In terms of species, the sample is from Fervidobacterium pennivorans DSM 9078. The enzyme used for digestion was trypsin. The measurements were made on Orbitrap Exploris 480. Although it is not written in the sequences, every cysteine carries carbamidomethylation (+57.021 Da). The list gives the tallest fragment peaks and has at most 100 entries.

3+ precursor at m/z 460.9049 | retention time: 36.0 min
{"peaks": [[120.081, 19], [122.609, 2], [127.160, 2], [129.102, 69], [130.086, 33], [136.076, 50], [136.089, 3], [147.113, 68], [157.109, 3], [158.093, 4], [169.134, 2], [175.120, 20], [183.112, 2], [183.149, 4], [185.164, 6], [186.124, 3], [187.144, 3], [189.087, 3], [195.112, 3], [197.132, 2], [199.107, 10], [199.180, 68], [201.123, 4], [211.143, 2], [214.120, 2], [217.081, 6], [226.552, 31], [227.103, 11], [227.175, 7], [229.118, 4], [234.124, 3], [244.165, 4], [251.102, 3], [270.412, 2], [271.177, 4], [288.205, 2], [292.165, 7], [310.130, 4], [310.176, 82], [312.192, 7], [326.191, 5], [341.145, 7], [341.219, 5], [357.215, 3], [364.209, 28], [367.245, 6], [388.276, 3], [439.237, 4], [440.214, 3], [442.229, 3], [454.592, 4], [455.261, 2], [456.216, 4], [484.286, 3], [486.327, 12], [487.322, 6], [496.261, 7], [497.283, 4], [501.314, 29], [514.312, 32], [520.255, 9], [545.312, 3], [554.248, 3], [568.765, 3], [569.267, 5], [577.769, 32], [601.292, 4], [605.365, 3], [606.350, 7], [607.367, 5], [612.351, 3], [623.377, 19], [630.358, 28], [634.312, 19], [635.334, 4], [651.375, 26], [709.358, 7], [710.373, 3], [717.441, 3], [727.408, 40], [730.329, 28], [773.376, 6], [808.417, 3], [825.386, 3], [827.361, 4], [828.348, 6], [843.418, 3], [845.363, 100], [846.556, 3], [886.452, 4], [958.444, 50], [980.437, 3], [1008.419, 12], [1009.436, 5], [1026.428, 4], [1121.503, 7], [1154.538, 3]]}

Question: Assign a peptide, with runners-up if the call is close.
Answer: LIDTIRDEDYK
Match confidence: 99%
Alternative assignments: -

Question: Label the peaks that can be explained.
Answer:
| m/z | ion |
|---|---|
| 129.102 | y1-H2O |
| 130.086 | y1-NH3 |
| 136.076 | immonium Y |
| 147.113 | y1 |
| 199.180 | a2 |
| 227.175 | b2 |
| 292.165 | y2-H2O |
| 310.176 | y2 |
| 520.255 | y8++ |
| 554.248 | y4 |
| 568.765 | y9-H2O++ |
| 577.769 | y9++ |
| 634.312 | y10++ |
| 1154.538 | y9 |
Probable co-eluting peptide: RPIFHPENVLR (3+, m/z 459.93): y1 175.120, y2 288.205, b3 367.245, y4 501.314, b4 514.312, y5 630.358, b5 651.375, y6 727.408